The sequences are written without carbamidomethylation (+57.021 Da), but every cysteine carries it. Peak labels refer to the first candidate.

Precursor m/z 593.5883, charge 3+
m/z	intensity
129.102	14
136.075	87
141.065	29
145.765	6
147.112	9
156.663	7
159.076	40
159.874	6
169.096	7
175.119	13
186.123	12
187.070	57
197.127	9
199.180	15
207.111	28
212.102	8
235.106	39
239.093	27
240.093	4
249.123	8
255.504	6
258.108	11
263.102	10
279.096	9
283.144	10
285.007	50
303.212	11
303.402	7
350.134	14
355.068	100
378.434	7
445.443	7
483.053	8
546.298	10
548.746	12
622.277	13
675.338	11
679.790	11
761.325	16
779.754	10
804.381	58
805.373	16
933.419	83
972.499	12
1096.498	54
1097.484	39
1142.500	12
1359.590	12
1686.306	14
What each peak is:
y1: 175.119
y2: 303.212
y4: 546.298
y5: 675.338
y6: 804.381
y7: 933.419
y8: 1096.498
y8²⁺: 548.746
y9²⁺: 622.277
y10²⁺: 679.790
y11²⁺: 761.325
b2: 187.070
b3: 258.108
b3-H2O: 240.093
a2: 159.076
int(AY-CO): 207.111
int(AY): 235.106
int(DF): 263.102
int(YD): 279.096
int(DAY): 350.134
Y immonium: 136.075
ID: ADAYDFYEEENEKR
Confidence: confident
Intensity explained: 56%
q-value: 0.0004
Stretches of unproven order: A1-D2, N11-E12

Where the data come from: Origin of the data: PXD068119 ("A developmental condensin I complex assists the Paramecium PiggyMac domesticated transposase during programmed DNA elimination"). Organism of origin: Paramecium tetraurelia. Peptides were generated by digestion with trypsin. Run on timsTOF Pro 2.